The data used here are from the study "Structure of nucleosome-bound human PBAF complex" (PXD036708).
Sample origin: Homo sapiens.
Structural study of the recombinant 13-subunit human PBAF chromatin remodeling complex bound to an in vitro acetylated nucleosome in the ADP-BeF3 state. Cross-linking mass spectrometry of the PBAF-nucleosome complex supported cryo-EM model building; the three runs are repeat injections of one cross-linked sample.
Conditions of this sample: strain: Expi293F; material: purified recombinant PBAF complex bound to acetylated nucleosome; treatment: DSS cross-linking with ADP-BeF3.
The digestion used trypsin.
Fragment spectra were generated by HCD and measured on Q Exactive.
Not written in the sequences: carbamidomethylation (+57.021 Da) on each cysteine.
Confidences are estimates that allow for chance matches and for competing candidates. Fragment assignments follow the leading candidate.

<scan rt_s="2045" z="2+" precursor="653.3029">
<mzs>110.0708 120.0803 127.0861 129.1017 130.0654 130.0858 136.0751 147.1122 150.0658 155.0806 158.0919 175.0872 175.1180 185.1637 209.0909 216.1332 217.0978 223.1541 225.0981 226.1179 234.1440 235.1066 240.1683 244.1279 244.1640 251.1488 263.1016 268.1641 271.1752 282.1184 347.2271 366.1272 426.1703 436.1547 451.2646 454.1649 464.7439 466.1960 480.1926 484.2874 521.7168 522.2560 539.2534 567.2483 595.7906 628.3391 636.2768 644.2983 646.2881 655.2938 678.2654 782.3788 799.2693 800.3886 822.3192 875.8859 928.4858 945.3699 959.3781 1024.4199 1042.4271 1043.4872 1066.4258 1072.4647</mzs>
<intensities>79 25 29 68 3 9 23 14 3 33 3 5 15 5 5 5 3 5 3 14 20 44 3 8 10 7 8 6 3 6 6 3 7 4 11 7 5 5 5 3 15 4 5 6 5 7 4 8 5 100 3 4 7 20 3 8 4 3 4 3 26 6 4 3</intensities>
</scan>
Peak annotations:
| m/z | ion |
|---|---|
| 147.1122 | y1 |
| 234.1440 | y2 |
| 347.2271 | y3 |
| 484.2874 | y4 |
| 628.3391 | y6 |
| 800.3886 | y8 |
| 928.4858 | y9 |
| 464.7439 | y9(2+) |
| 522.2560 | y10(2+) |
| 595.7906 | y11(2+) |
| 263.1016 | b2 |
| 678.2654 | b6 |
| 822.3192 | b8 |
| 959.3781 | b9 |
| 480.1926 | b9(2+) |
| 1072.4647 | b10 |
| 129.1017 | y1-H2O |
| 130.0858 | y1-NH3 |
| 216.1332 | y2-H2O |
| 782.3788 | y8-H2O |
| 235.1066 | a2 |
| 644.2983 | precursor-H2O(2+) |
| 282.1184 | internal GSH |
| 110.0708 | immonium H |
| 120.0803 | immonium F |
Putative peptide: DFDKGDGSHLSK
Reliability: confident
Alternatives: none found
Calculated mass: 1304.5997 Da
Precursor mass error: -6.5 ppm
Share of listed intensity explained: 46%
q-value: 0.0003
Protein match: AT-rich interactive domain-containing protein 2 (ARID2, Q68CP9)
Measured neutral mass: 1304.591 Da